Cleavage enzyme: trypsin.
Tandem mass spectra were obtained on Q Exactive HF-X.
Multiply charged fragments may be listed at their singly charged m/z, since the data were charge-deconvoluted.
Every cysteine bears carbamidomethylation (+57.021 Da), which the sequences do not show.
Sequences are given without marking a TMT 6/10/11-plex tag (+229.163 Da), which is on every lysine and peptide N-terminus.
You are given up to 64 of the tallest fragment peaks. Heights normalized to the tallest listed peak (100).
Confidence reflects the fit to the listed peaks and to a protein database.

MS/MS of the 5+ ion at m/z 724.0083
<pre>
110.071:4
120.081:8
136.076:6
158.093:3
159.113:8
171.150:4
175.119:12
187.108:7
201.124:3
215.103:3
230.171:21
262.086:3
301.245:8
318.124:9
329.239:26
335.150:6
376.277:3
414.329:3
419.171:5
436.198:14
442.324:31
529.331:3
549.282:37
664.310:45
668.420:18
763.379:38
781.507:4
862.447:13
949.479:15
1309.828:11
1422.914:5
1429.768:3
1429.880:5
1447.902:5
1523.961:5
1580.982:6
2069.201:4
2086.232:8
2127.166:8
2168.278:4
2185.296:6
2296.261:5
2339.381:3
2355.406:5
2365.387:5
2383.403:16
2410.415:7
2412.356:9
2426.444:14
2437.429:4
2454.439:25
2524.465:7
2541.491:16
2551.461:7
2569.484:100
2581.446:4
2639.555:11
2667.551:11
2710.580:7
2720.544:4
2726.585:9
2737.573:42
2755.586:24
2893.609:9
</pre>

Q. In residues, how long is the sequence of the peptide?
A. 29 residues long.

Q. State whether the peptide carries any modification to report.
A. The answer is no.

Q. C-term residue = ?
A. Arginine, written R.

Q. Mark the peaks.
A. y1 at 175.119; y2 at 335.150; y3 at 436.198; y4 at 549.282; y5 at 664.310; y6 at 763.379; y7 at 862.447; y8 at 949.479; b1 at 329.239; b2 at 442.324; b4 at 668.420; b5 at 781.507; b8 at 1309.828; b9 at 1422.914; b10 at 1523.961; b11 at 1580.982; b15 at 2086.232; b16 at 2185.296; b18 at 2383.403; b19 at 2454.439; b21 at 2667.551; y1-NH3 at 158.093; y2-NH3 at 318.124; y3-NH3 at 419.171; b15-NH3 at 2069.201; b16-NH3 at 2168.278; b18-H2O at 2365.387; b19-NH3 at 2437.429; b20-NH3 at 2551.461; b22-NH3 at 2737.573; a1 at 301.245; a2 at 414.329; a18 at 2355.406; a19 at 2426.444; a21 at 2639.555; VS-CO internal at 159.113; VS internal at 187.108; VD internal at 215.103; TC internal at 262.086; NGK internal at 529.331; immonium F at 120.081; whole tag at 230.171

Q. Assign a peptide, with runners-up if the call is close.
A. VIPELNGKLTGMAFRVPTANVSVVDLTCR (99%)

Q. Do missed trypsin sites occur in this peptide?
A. 2, after K8 and R15.

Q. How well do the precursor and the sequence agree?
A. The theoretical m/z is 724.0082, which gives an error of +0.1 ppm.

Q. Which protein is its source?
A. Glyceraldehyde-3-phosphate dehydrogenase (GAPDH, P04406), residues 220 to 248.

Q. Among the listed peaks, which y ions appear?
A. y1, y2, y3, y4, y5, y6, y7 and y8.